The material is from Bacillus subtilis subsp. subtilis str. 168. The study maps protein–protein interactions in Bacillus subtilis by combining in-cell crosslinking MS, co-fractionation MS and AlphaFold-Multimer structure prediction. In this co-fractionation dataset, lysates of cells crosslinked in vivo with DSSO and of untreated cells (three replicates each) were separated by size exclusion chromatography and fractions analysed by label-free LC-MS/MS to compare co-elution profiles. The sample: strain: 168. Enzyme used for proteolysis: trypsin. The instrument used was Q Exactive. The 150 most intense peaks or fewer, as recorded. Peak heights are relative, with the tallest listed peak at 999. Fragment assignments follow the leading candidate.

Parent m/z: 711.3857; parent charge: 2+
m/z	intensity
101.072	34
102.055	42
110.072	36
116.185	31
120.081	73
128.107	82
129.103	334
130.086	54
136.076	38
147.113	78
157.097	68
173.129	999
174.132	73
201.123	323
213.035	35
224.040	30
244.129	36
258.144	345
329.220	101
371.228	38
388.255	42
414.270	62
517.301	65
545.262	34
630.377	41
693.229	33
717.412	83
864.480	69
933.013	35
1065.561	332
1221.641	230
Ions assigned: 147.113 = y1 +K; 388.255 = y3 +QL; 517.301 = y4 +E; 630.377 = y5 +L; 717.412 = y6 +S; 864.480 = y7 +F; 1065.561 = y9 +SN; 1221.641 = y11 +GV; 201.123 = b2 +SI; 258.144 = b3 +G; 129.103 = y1-H2O; 130.086 = y1-NH3; 371.228 = y3-NH3; 173.129 = a2; 157.097 = internal GV; 244.129 = internal GVS; 101.072 = Q immonium; 102.055 = E immonium; 120.081 = F immonium; 174.132 = a2 isotope
First choice: SIGVSNFSLEQLK (prob. 0.99)
Modifications: none | Chemical formula: C63H104N16O21 | Intensity explained: 87% | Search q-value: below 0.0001 | From protein: Aldo-keto reductase IolS (iolS, P46336) | Residues: 151-163 | Protein's organism: Bacillus subtilis | Residues whose order the peaks leave open: S1-I2, S5-N6, Q11-L12